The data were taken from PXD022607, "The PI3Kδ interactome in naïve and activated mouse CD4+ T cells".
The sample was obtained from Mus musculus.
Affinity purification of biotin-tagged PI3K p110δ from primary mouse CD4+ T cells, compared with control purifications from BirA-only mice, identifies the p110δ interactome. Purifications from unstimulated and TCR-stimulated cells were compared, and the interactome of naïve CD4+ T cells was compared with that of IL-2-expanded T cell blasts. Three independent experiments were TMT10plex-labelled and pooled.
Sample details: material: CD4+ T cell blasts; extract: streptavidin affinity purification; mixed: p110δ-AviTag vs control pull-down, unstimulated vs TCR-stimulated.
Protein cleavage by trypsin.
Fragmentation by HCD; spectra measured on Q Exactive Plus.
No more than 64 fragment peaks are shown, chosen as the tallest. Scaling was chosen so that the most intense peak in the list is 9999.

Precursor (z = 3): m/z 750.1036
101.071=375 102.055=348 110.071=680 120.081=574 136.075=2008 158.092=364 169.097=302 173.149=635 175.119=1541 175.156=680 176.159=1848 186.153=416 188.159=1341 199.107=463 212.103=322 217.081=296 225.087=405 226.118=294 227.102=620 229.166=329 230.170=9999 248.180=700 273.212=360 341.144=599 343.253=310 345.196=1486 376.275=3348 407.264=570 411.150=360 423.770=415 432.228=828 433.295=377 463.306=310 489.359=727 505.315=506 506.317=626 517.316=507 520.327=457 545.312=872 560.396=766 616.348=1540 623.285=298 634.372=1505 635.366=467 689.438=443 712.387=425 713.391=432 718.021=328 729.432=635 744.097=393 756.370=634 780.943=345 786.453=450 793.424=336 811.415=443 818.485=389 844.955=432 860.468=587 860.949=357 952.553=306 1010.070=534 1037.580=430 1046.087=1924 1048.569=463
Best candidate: (tmt)-DSLALGK(tmt)TE(cam)EEALK(tmt)
Confidence: low
Also possible: (tmt)-DSLALGK(tmt)TEE(cam)EALK(tmt), very low
Too few site-determining ions to place the modification firmly.
Observed mass: 2247.289 Da
Peak assignments (top candidate): 102.055 = immonium E, 230.170 = tag ion, 345.196 = b1, 376.275 = y1, 432.228 = b2, 489.359 = y2, 517.316 = a3, 545.312 = b3, 560.396 = y3, 616.348 = b4, 689.438 = y4, 729.432 = b5, 744.097 = p-H2O³⁺, 786.453 = b6, 818.485 = y5, 844.955 = b11²⁺, 952.553 = y13²⁺